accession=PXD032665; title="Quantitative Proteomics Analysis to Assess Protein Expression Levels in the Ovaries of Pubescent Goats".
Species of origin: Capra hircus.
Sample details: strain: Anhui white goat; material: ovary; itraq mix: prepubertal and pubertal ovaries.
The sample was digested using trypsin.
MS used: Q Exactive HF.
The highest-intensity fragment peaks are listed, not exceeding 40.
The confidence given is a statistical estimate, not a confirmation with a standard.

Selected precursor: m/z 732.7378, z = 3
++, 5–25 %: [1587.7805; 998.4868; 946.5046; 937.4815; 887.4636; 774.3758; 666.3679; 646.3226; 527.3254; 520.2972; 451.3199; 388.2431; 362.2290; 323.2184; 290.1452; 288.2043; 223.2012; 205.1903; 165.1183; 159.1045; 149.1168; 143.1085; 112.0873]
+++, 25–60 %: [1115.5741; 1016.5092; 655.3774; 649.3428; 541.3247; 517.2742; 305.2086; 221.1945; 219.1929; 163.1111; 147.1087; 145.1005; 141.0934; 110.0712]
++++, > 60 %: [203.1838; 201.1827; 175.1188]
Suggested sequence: [+304.2054]-TNEK[+304.2054]VELQELNDR
Conf.: 99%
Modified residues: an iTRAQ 8-plex tag on the N-terminus and an iTRAQ 8-plex tag on K4
Theoretical neutral mass: 2195.2007 Da
Mass error: -4.2 ppm
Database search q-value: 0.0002
Neutral mass: 2195.192 Da
Assignments: {"y1": 175.1188, "y8": 1016.5092, "y9": 1115.5741, "b4++": 541.3247, "b6++": 655.3774, "b3": 649.3428, "y4": 517.2742, "y7": 887.4636, "b2": 520.2972, "y6": 774.3758, "y2": 290.1452, "y8-H2O": 998.4868, "R-NH3 immonium": 112.0873, "y5": 646.3226}